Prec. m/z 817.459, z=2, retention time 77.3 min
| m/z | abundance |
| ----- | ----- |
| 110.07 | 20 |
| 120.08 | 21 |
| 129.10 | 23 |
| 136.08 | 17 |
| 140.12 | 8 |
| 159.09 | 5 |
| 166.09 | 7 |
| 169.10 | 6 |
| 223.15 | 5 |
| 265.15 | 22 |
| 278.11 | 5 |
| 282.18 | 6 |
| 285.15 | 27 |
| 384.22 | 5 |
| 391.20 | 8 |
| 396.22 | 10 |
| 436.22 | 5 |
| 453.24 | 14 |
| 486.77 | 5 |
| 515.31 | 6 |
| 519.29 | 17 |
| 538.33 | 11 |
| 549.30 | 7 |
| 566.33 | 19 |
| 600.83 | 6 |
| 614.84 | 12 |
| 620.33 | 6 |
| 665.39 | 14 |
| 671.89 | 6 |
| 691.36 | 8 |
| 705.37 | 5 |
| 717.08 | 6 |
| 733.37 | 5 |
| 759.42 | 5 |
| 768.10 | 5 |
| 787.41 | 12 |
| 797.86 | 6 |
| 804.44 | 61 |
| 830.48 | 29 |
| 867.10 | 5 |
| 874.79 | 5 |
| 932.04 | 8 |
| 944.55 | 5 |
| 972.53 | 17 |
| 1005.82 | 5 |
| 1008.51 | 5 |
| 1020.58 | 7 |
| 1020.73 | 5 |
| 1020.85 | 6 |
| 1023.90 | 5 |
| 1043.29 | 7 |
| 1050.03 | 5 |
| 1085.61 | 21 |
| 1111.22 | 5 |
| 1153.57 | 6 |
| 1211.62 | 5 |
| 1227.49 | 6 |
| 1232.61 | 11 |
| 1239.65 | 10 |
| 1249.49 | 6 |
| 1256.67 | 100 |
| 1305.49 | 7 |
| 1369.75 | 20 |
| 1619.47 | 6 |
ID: VWKNYLPAINGIVF
ID confidence: 99%
Alternatives: n/a
Calculated mass: 1632.9028 Da
Matched intensity: 65%
Cleavages seen: 7 of 13
Neutral mass: 1632.903 Da
Order not shown by the fragments: V1-Y5, P7-A8, N10-G11
Assignments: {"immonium F": 120.08, "immonium Y": 136.08, "immonium W": 159.09, "y1": 166.09, "internal-PA": 169.10, "y2": 265.15, "internal-NY": 278.11, "internal-LPA": 282.18, "internal-ING": 285.15, "internal-NGIV": 384.22, "internal-NYL": 391.20, "internal-PAIN": 396.22, "internal-PAING": 453.24, "b8²⁺": 486.77, "internal-KNYL": 519.29, "y5": 549.30, "internal-PAINGI": 566.33, "b11-NH3²⁺": 620.33, "b5": 691.36, "y13-NH3²⁺": 759.42, "b6-NH3": 787.41, "b6": 804.44, "y8": 830.48, "b8": 972.53, "b9": 1085.61, "b11-NH3": 1239.65, "b11": 1256.67, "b12": 1369.75}

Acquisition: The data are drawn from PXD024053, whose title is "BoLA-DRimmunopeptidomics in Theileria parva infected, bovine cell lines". The analysed material came from Bos taurus. Proteolytic digestion was not part of the sample preparation.